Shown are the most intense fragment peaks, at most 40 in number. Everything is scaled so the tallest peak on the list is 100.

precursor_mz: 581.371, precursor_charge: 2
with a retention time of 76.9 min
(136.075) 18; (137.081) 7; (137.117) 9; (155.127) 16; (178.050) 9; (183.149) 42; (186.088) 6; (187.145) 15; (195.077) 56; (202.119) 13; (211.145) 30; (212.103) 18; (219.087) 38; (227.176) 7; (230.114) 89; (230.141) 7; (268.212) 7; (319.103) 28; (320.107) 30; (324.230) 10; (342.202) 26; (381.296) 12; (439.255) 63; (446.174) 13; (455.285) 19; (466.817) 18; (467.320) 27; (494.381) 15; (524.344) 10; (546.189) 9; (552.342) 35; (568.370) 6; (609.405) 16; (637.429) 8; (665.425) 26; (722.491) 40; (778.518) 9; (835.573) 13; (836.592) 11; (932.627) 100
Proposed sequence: TQPILDILLK[+8.0142] [99%]
Chemical formula: C48[13C]6H96N10[15N]2O15 | Monoisotopic mass: 1160.7260 Da | Backbone bonds with an ion: 8 of 9 | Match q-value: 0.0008 | Organism: Homo sapiens | Neutral mass: 1160.727 Da | Residues the ladder does not order: T1-Q2
Ion assignments: 137.117 (y1-H2O) | 155.127 (y1) | 202.119 (a2) | 212.103 (b2-H2O) | 230.114 (b2) | 268.212 (y2) | 324.230 (internal-PIL) | 342.202 (internal-ILD) | 381.296 (y3) | 439.255 (internal-PILD) | 455.285 (internal-ILDI) | 466.817 (y8^2) | 494.381 (y4) | 552.342 (internal-PILDI) | 609.405 (y5) | 665.425 (internal-PILDIL) | 722.491 (y6) | 835.573 (y7) | 932.627 (y8)

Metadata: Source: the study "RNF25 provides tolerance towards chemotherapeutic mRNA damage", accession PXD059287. The sample was sourced from Homo sapiens. Sample conditions: strain: HAP1; material: cells; dose: 5 µM; time: 4 hours; extract: diGly (ubiquitin remnant) peptide enrichment. The proteins had been digested by trypsin. Setup: Q Exactive Plus, HCD.